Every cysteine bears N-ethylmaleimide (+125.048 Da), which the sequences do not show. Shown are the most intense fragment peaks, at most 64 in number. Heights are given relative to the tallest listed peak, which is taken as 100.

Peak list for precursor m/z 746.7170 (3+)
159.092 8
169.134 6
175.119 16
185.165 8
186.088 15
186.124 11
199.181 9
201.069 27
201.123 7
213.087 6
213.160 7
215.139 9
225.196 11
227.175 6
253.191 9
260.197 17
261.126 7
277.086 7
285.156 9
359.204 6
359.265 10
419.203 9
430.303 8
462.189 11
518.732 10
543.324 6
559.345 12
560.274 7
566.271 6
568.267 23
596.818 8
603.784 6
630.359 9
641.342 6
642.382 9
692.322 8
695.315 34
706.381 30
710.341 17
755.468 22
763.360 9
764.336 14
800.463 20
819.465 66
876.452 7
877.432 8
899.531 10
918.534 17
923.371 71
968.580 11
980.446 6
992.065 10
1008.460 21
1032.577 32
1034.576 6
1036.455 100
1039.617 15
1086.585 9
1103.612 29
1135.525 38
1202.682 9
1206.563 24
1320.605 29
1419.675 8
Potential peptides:
- RFDFECIVANVLM[Oxidation]EAVLK: very high
PTMs: oxidation on M13; Precursor error: +3.0 ppm; Intensity explained: 74%; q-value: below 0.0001; From protein: Ubiquitin conjugation factor E4 B (Ube4B, Q9VK44); Protein positions: 241-258; Protein's organism: Drosophila melanogaster; Order not shown by the fragments: R1-D3, L17-K18
Identified fragments: [(260.197, "y2"), (359.265, "y3"), (430.303, "y4"), (559.345, "y5"), (706.381, "y6"), (819.465, "y7"), (918.534, "y8"), (1032.577, "y9"), (1103.612, "y10"), (1202.682, "y11"), (419.203, "b3"), (566.271, "b4"), (695.315, "b5"), (923.371, "b6"), (462.189, "b6++"), (1036.455, "b7"), (518.732, "b7++"), (1135.525, "b8"), (568.267, "b8++"), (1206.563, "b9"), (603.784, "b9++"), (1320.605, "b10"), (1419.675, "b11"), (710.341, "b11++"), (642.382, "y6-CH4SO"), (755.468, "y7-CH4SO"), (968.580, "y9-CH4SO"), (1039.617, "y10-CH4SO"), (1086.585, "y10-NH3"), (1008.460, "a7"), (185.165, "internal IV-CO"), (186.088, "internal AN"), (213.160, "internal IV"), (261.126, "internal LM[Oxidation]"), (277.086, "internal M[Oxidation]E"), (285.156, "internal VAN")]

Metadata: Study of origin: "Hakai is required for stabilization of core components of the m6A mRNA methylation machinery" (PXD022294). The sample was prepared from Drosophila melanogaster. Sample conditions: strain: S2R+; material: cells; genotype: control knockdown (lacZ dsRNA). Proteolysis was carried out with trypsin. Mass spectrometer: Q Exactive Plus. Fragmentation method: HCD.